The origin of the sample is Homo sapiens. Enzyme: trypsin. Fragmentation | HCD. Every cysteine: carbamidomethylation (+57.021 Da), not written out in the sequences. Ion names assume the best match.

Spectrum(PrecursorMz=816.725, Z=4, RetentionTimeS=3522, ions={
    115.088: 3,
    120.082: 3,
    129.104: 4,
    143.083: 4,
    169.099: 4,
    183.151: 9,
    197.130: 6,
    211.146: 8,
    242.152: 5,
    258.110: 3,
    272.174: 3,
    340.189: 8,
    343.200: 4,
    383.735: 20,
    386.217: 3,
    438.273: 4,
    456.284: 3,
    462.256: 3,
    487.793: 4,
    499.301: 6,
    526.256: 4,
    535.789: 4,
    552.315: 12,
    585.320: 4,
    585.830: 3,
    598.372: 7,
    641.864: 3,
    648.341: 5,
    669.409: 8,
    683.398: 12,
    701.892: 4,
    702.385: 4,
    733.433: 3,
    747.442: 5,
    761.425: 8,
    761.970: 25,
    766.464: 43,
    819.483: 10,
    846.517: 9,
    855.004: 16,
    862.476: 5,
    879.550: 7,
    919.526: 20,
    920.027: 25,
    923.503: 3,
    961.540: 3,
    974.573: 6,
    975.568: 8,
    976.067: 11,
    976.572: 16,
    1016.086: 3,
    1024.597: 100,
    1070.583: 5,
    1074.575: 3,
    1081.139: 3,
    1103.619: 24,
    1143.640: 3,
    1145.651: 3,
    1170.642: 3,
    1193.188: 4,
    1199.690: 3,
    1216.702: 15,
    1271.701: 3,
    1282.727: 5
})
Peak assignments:
115.088 → a2
120.082 → Imm-F
143.083 → b2
169.099 → PA internal
183.151 → LP-CO internal
211.146 → LP internal
242.152 → b3
258.110 → QE internal
272.174 → y2
340.189 → ELP internal
343.200 → b4
383.735 → y7++
386.217 → y3
438.273 → b5-H2O
456.284 → b5
487.793 → b9++
499.301 → y4
526.256 → PLEAD internal
552.315 → b10++
598.372 → y5
669.409 → y6
683.398 → y19+++
747.442 → b7
761.970 → y14++
766.464 → y7
819.483 → y15++
846.517 → b8
855.004 → y16++
862.476 → b16-H2O++
879.550 → y8
919.526 → y17++
920.027 → y17++ 13C
974.573 → b9
975.568 → b9 13C
976.067 → y18++
976.572 → y18++ 13C
1016.086 → y19-NH3++
1024.597 → y19++
1081.139 → y20++
1103.619 → b10
1143.640 → b21++
1145.651 → y21++
1216.702 → b11
Proposed peptide: AAVTLKYVQELPLEADGALRFVLPAVLNPR 99%
Mods: none
Calculated monoisotopic mass: 3262.8442 Da
Share of listed intensity explained: 85%
From protein: von Willebrand factor A domain-containing protein 5A (VWA5A, O00534)
Protein positions: 123-152
Order taken from the database: K6-Y7, G17-F21, P29-R30